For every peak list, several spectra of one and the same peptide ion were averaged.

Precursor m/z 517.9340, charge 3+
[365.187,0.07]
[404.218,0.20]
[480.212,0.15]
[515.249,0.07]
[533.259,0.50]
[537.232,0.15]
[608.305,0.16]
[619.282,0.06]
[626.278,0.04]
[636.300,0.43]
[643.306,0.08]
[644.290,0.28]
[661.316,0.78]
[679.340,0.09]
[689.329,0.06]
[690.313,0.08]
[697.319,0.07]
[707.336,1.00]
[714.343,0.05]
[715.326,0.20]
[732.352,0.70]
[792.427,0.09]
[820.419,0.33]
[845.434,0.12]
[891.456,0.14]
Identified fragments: y3+ +TQR (404.218); y4+ +E (533.259); y5+ +Q (661.316); y6+ +A (732.352); y7+ +L (845.434); b3+ +NLH (365.187); b4+ +D (480.212); b5+ +G (537.232); b6+ +V (636.300); b7+ +A (707.336); b8+ +L (820.419); b9+ +A (891.456); b13++ (689.329); y4-H2O+ (515.249); y5-H2O+ (643.306); y5-NH3+ (644.290); y6-H2O+ (714.343); y6-NH3+ (715.326); b7-NH3+ (690.313); a6+ (608.305); a7+ (679.340); a8+ (792.427)
First choice: NLHDGVALAQETQR - 0.99
PTMs: none
Molecular formula: C64H106N22O23
Share of listed intensity explained: 97%
Stretches of unproven order: N1-H3, T12-Q13

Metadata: The material is from Zea mays. Fragmentation was carried out by CID.